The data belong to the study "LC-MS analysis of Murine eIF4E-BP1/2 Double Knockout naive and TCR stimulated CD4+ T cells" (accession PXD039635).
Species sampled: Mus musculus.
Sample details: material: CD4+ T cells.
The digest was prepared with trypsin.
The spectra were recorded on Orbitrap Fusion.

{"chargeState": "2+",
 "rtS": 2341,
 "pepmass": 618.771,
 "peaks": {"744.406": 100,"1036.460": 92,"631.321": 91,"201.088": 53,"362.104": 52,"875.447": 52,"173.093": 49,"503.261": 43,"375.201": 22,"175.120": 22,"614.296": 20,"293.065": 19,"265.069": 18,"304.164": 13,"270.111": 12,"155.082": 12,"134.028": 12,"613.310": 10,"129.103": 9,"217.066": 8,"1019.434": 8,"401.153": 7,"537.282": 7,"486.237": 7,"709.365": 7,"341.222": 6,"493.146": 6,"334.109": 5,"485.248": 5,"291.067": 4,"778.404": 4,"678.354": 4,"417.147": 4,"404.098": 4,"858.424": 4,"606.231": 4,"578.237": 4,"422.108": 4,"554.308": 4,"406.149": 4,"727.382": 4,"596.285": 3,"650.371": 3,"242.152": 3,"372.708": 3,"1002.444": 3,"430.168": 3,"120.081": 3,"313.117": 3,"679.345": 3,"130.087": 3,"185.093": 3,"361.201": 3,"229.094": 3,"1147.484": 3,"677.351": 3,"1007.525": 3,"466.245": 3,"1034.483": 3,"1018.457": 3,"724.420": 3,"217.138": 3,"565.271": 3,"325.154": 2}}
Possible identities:
1. AEC[Carboxymethyl]MLQQAER (firm)
Calculated mass: 1235.5275 Da | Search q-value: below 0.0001 | From protein: Plastin-2 (Lcp1, Q61233) | Protein positions: 334-343 | Order not shown by the fragments: A1-E2
Fragment ions: a2+ = 173.093, y1+ = 175.120, b2+ = 201.088, internal LQ = 242.152, internal C[Carboxymethyl]M-CO = 265.069, internal EC[Carboxymethyl] = 291.067, internal C[Carboxymethyl]M = 293.065, y2+ = 304.164, a3+ = 334.109, b3+ = 362.104, y6++ = 372.708, y3+ = 375.201, internal EC[Carboxymethyl]M-H2O = 404.098, internal C[Carboxymethyl]ML = 406.149, internal EC[Carboxymethyl]M = 422.108, y4-H2O+ = 485.248, y4-NH3+ = 486.237, b4+ = 493.146, y4+ = 503.261, a5+ = 578.237, b5+ = 606.231, y5-H2O+ = 613.310, y5-NH3+ = 614.296, y5+ = 631.321, y6-NH3+ = 727.382, y6+ = 744.406, y7-NH3+ = 858.424, y7+ = 875.447, y8-H2O+ = 1018.457, y8-NH3+ = 1019.434, y8+ = 1036.460